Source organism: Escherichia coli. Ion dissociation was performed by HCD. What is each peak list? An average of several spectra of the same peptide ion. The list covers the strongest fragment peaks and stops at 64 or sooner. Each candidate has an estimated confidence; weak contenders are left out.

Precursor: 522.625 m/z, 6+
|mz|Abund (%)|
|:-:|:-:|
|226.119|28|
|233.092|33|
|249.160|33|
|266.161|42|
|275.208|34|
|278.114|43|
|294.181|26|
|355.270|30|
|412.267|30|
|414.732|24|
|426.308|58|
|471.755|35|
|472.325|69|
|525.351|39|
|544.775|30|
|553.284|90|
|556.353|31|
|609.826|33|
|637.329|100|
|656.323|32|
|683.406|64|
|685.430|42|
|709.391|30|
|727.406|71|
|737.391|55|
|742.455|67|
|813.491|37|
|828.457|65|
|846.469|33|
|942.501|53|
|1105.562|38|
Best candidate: KLLAEAGYTADKPLTINLLYNTSDLHKK
Estimated probability: 90%
Mods: none
Intensity explained: 58%
Protein: Periplasmic oligopeptide-binding protein OppA (oppA, P23843)
Residues: 372-399
Organism: Escherichia coli
Order not fixed by the main ion series: K1-L3, E5-G7, T9-L18, S23-D24
Annotated peaks:
553.284 y9 2+
727.406 y6
828.457 y7
683.406 b7
426.308 b4
942.501 y8
278.114 int(YN)
266.161 int(HK)
525.351 y4
1105.562 y9
471.755 y8 2+
275.208 y2
609.826 y10 2+
846.469 b8
544.775 y9-NH3 2+
355.270 b3
412.267 y3
414.732 y7 2+